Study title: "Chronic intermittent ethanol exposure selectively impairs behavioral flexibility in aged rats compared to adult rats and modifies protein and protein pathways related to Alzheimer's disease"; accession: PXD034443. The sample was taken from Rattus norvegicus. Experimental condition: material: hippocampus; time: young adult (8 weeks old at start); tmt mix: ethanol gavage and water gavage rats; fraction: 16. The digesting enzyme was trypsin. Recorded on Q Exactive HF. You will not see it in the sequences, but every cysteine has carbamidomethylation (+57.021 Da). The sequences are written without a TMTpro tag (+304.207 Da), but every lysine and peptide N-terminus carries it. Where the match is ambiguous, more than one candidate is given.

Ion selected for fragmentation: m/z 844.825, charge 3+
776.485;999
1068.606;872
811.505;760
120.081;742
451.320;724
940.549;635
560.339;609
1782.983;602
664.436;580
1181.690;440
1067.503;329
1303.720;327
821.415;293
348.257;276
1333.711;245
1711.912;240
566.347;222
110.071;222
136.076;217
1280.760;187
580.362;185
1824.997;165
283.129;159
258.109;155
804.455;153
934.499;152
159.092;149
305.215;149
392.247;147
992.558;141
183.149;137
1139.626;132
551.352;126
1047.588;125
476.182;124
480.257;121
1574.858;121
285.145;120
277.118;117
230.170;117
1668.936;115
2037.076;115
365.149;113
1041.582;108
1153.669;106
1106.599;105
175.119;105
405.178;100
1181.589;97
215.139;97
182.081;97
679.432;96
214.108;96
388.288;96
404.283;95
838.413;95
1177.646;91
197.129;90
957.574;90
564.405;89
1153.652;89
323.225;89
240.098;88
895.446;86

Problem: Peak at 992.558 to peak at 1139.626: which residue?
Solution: A residue mass of 147.068, that of phenylalanine (F), matches the observed gap of 147.068.

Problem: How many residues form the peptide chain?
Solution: Peptide length = 16 residues.

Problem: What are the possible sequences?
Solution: VFLFEQIVIFSEPLDK (confidence 99%)

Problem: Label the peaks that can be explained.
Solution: 120.081 [immonium F] | 240.098 [int. EQ-H2O] | 258.109 [int. EQ] | 277.118 [int. FE] | 305.215 [whole tag] | 404.283 [b1] | 405.178 [int. FEQ] | 451.320 [y1] | 551.352 [b2] | 566.347 [y2] | 664.436 [b3] | 679.432 [y3] | 776.485 [y4] | 811.505 [b4] | 940.549 [b5] | 992.558 [y6] | 1068.606 [b6] | 1139.626 [y7] | 1181.690 [b7] | 1280.760 [b8]